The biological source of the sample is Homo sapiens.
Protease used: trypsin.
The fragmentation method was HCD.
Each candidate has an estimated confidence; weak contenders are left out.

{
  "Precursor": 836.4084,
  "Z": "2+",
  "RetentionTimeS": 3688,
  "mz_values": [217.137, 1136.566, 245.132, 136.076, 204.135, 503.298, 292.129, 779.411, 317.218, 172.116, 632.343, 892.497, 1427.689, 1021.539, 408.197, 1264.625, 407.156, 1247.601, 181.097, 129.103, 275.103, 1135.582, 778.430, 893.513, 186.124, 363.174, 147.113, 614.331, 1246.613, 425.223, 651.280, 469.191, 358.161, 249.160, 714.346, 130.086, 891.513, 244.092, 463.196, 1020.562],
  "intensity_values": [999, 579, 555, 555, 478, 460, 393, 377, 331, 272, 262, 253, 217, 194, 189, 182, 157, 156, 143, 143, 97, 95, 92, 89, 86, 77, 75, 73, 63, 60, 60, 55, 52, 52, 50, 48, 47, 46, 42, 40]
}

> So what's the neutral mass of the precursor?
The value is 1670.802 Da, the product of (m/z − 1.00728) and 2.

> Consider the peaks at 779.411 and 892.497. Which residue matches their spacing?
Spacing 113.086 -> leucine or isoleucine (L/I), residue mass 113.084.

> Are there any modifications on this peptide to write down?
Yes, this peptide has deamidation on Q9.

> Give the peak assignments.
129.103 y1-H2O, 130.086 y1-NH3, 136.076 imm(Y), 147.113 y1, 186.124 y2-H2O, 204.135 y2, 217.137 a2, 244.092 internal QD, 245.132 b2, 292.129 internal YQ, 317.218 y3, 358.161 internal DEL, 407.156 internal YQD, 408.197 b3, 463.196 internal FQ(+0.98)W, 503.298 y4, 632.343 y5, 651.280 b5, 714.346 y11++, 779.411 y6, 892.497 y7, 1021.539 y8, 1136.566 y9, 1246.613 y10-H2O, 1247.601 y10-NH3, 1264.625 y10, 1427.689 y11

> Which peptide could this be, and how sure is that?
MLYQDELFQ(+0.98)WLGK
How sure: confident, 99%
Other candidates: n/a

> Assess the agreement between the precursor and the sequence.
Error in ppm: +0.5 (calculated m/z 836.4080).

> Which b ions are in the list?
b2, b3 and b5.